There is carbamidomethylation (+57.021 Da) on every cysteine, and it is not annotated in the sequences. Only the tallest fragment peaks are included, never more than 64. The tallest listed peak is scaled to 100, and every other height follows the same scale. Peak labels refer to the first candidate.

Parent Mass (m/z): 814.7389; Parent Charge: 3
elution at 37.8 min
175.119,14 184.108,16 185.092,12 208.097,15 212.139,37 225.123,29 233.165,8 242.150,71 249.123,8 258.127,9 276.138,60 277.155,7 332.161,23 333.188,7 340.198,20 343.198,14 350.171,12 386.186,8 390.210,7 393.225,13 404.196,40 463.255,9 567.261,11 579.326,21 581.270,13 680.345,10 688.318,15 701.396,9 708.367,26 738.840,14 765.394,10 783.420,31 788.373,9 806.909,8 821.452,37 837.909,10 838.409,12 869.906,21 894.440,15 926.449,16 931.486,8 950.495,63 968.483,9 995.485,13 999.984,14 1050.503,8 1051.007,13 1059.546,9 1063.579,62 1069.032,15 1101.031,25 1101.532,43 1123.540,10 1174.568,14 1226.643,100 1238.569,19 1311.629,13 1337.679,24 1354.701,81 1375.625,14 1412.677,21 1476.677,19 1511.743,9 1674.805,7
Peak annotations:
175.12: y1+ +R
333.19: y3+ +GT
581.27: y5+ +TM[+15.9949]
765.39: y7+ +AL
894.44: y8+ +E
995.49: y9+ +T
1123.54: y10+ +Q
1238.57: y11+ +D
1375.63: y12+ +H
688.32: y12++
1476.68: y13+ +T
738.84: y13++
788.37: y14++ +V
869.91: y15++ +Y
926.45: y16++ +I
999.98: y17++ +F
1050.50: y18++ +T
1101.03: y19++ +T
242.15: b2+ +LQ
343.20: b3+ +T
701.40: y7-CH4SO+
931.49: y9-CH4SO+
1059.55: y10-CH4SO+
1174.57: y11-CH4SO+
1311.63: y12-CH4SO+
1412.68: y13-CH4SO+
1511.74: y14-CH4SO+
1674.81: y15-CH4SO+
837.91: y15-CH4SO++
1069.03: y19-CH4SO++
225.12: b2-NH3+
332.16: int TTF-H2O
350.17: int TTF
463.26: int TTFI
838.41: y15-CH4SO++ 13C
1051.01: y18++ 13C
1101.53: y19++ 13C
Proposed peptide: LQTTFIYVTHDQTEALTM[+15.9949]GTR, 0.99
Calculated mass: 2441.1897 Da
Error: +2.1 ppm
Matched intensity: 45%
Protein match: ABC transporter related protein (Cthe_1862, A3DGK4)
Organism: Acetivibrio thermocellus
Precursor neutral mass: 2441.195 Da

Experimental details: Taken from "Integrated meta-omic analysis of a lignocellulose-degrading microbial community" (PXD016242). Peptides were produced with trypsin as the protease. Instrument used: Q Exactive. Fragmentation used: HCD.